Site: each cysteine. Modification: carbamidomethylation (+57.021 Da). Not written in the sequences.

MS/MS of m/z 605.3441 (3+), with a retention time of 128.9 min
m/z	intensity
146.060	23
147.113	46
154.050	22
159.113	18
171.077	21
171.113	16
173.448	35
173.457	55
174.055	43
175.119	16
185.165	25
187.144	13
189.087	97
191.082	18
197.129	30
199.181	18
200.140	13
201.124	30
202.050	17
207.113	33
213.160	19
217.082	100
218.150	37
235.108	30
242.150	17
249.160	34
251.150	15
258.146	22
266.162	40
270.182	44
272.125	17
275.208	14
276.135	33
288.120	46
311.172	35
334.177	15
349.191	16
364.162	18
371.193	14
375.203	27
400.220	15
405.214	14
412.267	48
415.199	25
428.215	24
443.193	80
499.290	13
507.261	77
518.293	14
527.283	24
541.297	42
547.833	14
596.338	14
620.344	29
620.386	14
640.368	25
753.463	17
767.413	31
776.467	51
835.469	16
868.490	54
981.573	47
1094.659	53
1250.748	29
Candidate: SEAYIGVLIDDLIHKK
Posterior probability: 90%
Modified residues: none
Elemental formula: C83H136N20O25
Calculated mass: 1812.9985 Da
Backbone bonds with an ion: 10 of 15
Organism: Fusobacterium nucleatum
Measured neutral mass: 1813.010 Da
Residues whose order the peaks leave open: S1-E2, Y4-I5, G6-V7, D11-I13
Identified fragments: y1 (147.11), a2 (189.09), b2 (217.08), int. IGV (270.18), y2 (275.21), b3 (288.12), int. YIG (334.18), int. AYIG (405.21), y3 (412.27), y9^2 (547.83), y6 (753.46), y7 (868.49), y8 (981.57), y9 (1094.66), y11 (1250.75)
Apparently also in the isolation window: VGVDGVIVADLGVFQVVK (3+), giving b4 (371.19), b5 (428.22), b6 (527.28), b7 (640.37), y7 (776.47)

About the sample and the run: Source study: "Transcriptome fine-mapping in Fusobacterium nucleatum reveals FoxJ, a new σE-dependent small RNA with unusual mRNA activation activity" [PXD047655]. Species: Fusobacterium nucleatum subsp. nucleatum ATCC 23726. Sample conditions: strain: ATCC 23726; material: cells; genome: NZ_CP028109.1. Protease: trypsin. Fragmentation was carried out by HCD, with Orbitrap Fusion as the instrument.